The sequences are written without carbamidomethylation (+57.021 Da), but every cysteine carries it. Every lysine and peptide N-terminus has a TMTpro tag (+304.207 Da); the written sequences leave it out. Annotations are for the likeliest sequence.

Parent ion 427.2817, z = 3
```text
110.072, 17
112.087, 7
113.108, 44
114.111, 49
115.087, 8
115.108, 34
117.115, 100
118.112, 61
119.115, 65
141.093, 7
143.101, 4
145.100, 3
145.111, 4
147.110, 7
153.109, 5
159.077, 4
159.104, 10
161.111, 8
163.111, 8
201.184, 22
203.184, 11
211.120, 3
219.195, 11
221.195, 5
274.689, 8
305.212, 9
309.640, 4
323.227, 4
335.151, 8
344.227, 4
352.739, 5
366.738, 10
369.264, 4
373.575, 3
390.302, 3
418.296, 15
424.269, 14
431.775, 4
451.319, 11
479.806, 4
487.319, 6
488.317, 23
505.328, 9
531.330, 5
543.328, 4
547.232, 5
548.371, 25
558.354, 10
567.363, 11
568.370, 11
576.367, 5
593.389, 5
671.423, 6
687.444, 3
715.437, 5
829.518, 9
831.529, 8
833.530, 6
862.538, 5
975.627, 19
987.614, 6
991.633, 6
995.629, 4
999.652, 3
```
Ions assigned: 451.319 (y1) | 352.739 (y4++) | 862.538 (y6) | 431.775 (y6++) | 418.296 (b1) | 505.328 (b2) | 576.367 (b3) | 829.518 (b6) | 687.444 (y4-NH3) | 344.227 (y4-NH3++) | 487.319 (b2-H2O) | 558.354 (b3-H2O) | 390.302 (a1) | 548.371 (a3)
Rank 1: ISAPGVK (likely)

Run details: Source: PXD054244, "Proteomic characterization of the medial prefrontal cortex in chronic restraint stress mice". Taxon: Mus musculus. Medial prefrontal cortex lysed in SDS buffer with protease inhibitors, reduced with DTT, alkylated with iodoacetamide, acetone precipitated, digested, TMT labelled; LC-MS/MS on Orbitrap Fusion Lumos. Sample details: material: medial prefrontal cortex. The sample was digested using trypsin. The instrument in this experiment was Orbitrap Fusion Lumos.